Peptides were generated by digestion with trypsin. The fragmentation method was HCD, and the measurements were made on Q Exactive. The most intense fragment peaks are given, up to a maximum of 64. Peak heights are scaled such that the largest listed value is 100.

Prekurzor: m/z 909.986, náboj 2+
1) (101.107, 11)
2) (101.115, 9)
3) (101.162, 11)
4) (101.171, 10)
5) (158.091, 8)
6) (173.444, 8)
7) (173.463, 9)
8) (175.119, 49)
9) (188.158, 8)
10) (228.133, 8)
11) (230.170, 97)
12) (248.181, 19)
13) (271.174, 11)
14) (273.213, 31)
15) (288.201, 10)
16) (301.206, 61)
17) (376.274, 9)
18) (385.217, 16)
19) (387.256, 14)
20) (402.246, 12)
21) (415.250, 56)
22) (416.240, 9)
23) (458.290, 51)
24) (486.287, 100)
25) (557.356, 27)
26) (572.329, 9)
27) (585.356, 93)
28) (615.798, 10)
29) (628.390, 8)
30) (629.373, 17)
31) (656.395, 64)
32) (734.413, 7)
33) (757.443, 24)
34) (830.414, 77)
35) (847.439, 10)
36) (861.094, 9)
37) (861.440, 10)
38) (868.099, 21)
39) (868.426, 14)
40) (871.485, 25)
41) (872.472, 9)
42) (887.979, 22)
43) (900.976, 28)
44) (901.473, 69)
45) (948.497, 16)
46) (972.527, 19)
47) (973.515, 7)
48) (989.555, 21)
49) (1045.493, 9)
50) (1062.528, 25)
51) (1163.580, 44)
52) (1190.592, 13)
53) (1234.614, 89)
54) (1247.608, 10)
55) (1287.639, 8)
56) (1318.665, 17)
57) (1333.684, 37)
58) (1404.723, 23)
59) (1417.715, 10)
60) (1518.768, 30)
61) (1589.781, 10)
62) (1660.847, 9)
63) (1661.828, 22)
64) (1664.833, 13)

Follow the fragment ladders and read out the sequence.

In neutral form, the 2+ precursor at m/z 909.986 has a mass of 1817.957 Da.

y ions in order from the C-terminus, measured from water plus a proton (19.018):
y1 175.119: +156.101 = R
y2 288.201: +113.082 = L/I
y3 402.246: +114.045 = N
y ion 629.373: +227.127 = a gap, perhaps A + R, or L/I + N, or Q + V
y ion 847.439: +218.066 = a gap, perhaps A + M(+15.99), or M + S
y ion 948.497: +101.058 = T
y ion 1062.528: +114.031 = N
y ion 1163.580: +101.052 = T
y ion 1234.614: +71.034 = A
y ion 1333.684: +99.070 = V
y ion 1404.723: +71.039 = A
y ion 1518.768: +114.045 = N
From the end of the y ladder to the whole peptide (MH+): 300.20 = A with the terminal +229.16

b-ion series, N-terminus onward, starting at 1.007 (a proton):
b1 301.206: +300.199 = A with the terminal +229.16
b2 415.250: +114.044 = N
b3 486.287: +71.037 = A
b4 585.356: +99.069 = V
b5 656.395: +71.039 = A
b6 757.443: +101.048 = T
b7 871.485: +114.042 = N
b8 972.527: +101.042 = T
b ion 1190.592: +218.065 = a gap, perhaps A + M(+15.99), or M + S
b ion 1247.608: +57.016 = G
b ion 1318.665: +71.057 = A
b ion 1417.715: +99.050 = V
Taking water and the last b ion from MH+ leaves 383.24 = an open gap

Partial sequence: (tmt)-ANAVATNT<gap 218.065>GAVNLR. I and L are not distinguished.

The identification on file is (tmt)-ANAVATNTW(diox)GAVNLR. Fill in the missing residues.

W(diox) weighs 218.069, for the gap of 218.065.
Its calculated mass is 1817.959 Da, and the precursor gives 1817.957.

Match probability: 90%
Interpreted peaks: 486.287 b3, 230.170 whole tag, 585.356 b4, 1234.614 y11, 830.414 y7-NH3, 901.473 precursor-NH3²⁺, 656.395 b5, 301.206 b1, 415.250 b2, 458.290 a3, 175.119 y1, 1163.580 y10, 1333.684 y12, 273.213 a1, 1518.768 y14, 900.976 precursor-H2O²⁺, 557.356 a4, 871.485 b7, 1062.528 y9, 757.443 b6, 1404.723 y13, 972.527 b8, 1318.665 b11, 629.373 y6, 948.497 y8, 385.217 y3-NH3, 387.256 a2, 1190.592 b9, 402.246 y3, 271.174 y2-NH3, 847.439 y7, 1247.608 b10, 288.201 y2, 1417.715 b12, 1045.493 y9-NH3, 158.091 y1-NH3, 228.133 int. NL